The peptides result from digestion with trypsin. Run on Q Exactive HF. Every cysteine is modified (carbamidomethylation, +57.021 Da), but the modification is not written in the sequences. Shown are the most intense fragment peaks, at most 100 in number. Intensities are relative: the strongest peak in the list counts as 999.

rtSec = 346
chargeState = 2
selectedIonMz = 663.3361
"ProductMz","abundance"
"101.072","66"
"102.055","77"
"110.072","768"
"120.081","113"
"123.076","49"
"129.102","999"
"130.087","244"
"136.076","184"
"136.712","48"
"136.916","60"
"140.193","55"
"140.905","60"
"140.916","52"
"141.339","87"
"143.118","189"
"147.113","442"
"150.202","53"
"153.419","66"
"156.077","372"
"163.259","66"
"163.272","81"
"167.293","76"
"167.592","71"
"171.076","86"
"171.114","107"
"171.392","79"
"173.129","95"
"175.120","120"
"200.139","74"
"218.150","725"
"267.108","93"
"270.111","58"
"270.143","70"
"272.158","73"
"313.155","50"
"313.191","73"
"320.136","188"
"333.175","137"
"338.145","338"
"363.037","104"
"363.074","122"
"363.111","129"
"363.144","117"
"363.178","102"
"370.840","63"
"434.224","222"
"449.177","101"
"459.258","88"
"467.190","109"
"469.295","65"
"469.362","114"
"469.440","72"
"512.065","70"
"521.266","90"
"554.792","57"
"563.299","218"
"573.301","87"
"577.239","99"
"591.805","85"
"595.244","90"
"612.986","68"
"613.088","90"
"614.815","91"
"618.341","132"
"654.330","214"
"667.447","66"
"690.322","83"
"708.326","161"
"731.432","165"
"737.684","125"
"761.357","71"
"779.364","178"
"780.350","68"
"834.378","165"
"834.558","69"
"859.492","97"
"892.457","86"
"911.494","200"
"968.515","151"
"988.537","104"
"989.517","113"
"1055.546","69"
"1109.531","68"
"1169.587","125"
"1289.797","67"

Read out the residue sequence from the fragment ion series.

The uncharged mass of the precursor at m/z 663.3361 (2+) is 1324.658 Da.

The y-ion series, read from the C-terminus, with a start of 19.018 (water plus a proton):
y1 147.113: +128.095 = K
y2 218.150: +71.037 = A
y3 333.175: +115.025 = D
y4 434.224: +101.049 = T
y6 618.341: +184.117 = a gap that may be A + L/I (this step gives no order)
y7 731.432: +113.091 = L/I
y8 859.492: +128.060 = Q
y9 988.537: +129.045 = E
Subtracting the last y ion from MH+: 337.13 = a gap that this step does not resolve

For the b series, read from the N-terminus and start from a proton (1.007):
b ion 338.145: +337.138 = a gap that this step does not resolve
b ion 467.190: +129.045 = E
b ion 595.244: +128.054 = Q
b ion 708.326: +113.082 = L/I
b ion 779.364: +71.038 = A
b ion 892.457: +113.093 = L/I

These steps get as far as {337.138}EQLALTDAK, leaving the gaps open. Read L as L or I.

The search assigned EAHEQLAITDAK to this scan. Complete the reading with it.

- EAH: calculated 337.139, observed 337.138
The peptide's calculated mass is 1324.662 Da.

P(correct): 99%
Peak labels:
y(1)	147.113
y(2)	218.150
y(3)	333.175
y(4)	434.224
y(6)	618.341
y(7)	731.432
y(8)	859.492
y(9)	988.537
y(10)++	563.299
b(3)	338.145
b(4)	467.190
b(5)	595.244
b(6)	708.326
b(7)	779.364
b(8)	892.457
y(1)-H2O	129.102
y(1)-NH3	130.087
y(2)-H2O	200.139
y(10)-NH3++	554.792
b(3)-H2O	320.136
b(4)-H2O	449.177
b(5)-H2O	577.239
b(6)-H2O	690.322
b(7)-H2O	761.357
a(1)	102.055
precursor-H2O++	654.330
internal HE	267.108
immonium Q	101.072
immonium H	110.072